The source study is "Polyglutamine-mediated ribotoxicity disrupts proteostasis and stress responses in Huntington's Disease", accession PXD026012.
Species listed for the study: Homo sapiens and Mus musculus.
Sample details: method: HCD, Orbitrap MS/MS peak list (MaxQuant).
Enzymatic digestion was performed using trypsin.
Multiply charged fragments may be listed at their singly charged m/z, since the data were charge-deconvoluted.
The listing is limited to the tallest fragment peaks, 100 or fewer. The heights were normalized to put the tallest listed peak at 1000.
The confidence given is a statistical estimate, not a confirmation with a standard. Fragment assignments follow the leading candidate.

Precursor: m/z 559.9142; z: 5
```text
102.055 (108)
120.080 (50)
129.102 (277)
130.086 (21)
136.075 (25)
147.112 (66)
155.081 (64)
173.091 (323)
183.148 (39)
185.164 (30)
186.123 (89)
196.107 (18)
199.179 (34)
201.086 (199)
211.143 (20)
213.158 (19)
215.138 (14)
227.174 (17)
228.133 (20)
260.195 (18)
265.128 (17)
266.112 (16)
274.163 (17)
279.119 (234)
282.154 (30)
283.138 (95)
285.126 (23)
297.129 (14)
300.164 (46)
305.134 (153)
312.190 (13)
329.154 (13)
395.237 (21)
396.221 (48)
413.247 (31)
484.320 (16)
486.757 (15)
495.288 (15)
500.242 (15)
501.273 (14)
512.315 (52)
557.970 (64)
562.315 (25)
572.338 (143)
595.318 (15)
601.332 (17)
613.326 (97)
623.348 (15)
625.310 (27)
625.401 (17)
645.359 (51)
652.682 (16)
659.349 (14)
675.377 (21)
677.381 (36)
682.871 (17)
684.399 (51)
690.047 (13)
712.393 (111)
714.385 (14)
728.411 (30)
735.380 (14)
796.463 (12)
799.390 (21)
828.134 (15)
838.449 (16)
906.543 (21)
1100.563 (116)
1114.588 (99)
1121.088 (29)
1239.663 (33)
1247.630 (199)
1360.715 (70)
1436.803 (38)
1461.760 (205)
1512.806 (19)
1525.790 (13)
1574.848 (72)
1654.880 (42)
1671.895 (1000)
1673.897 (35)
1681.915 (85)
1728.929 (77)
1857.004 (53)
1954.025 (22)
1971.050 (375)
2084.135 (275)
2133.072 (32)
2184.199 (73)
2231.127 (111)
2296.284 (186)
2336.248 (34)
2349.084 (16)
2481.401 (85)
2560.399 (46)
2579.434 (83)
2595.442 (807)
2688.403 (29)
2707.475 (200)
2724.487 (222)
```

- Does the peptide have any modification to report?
  None.

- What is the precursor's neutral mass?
  Subtract 1.00728 from the m/z and multiply the result by 5: 2794.535 Da.

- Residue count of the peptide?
  Its length is 25 residues.

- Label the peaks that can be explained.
  y1+ +K 147.112 | y2+ +I 260.195 | y5+ +PTN 572.338 | y8++ +ERD 486.757 | y9+ +Q 1100.563 | y10+ +F 1247.630 | y11+ +I 1360.715 | y12+ +T 1461.760 | y13+ +I 1574.848 | y14+ +P 1671.895 | y14+++ 557.970 | y16+ +GK 1857.004 | y17+ +N 1971.050 | y18+ +I 2084.135 | y19+++ +V 728.411 | y20+ +L 2296.284 | y22+ +GK 2481.401 | y23+ +N 2595.442 | y24+ +E 2724.487 | b2+ +AE 201.086 | b5+ +NGK 500.242 | b6+ +L 613.326 | b7+ +V 712.393 | b8++ +I 413.247 | y1-H2O+ 129.102 | y1-NH3+ 130.086 | y14-NH3+ 1654.880 | y17-NH3+ 1954.025 | y24-NH3+ 2707.475 | b6-H2O+ 595.318 | a2+ 173.091 | a7+ 684.399 | int PI-CO 183.148 | int LV-CO 185.164 | int GK 186.123 | int PI 211.143 | int LV 213.158 | int IT 215.138 | int IN 228.133 | int NGK 300.164 | int PIT 312.190 | imm. E 102.055 | imm. F 120.080

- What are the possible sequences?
  1. AENGKLVINGKPITIFQERDPTNIK - confident

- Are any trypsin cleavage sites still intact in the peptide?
  2, after K5 and R19.

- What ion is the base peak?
  For m/z 1671.895, the assignment is y14+: the last 14 residues (PITIFQERDPTNIK), charge 1+.

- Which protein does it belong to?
  Glyceraldehyde-3-phosphate dehydrogenase (Gapdh, P16858, Mus musculus), residues 60 to 84 (shared; other genes: 2).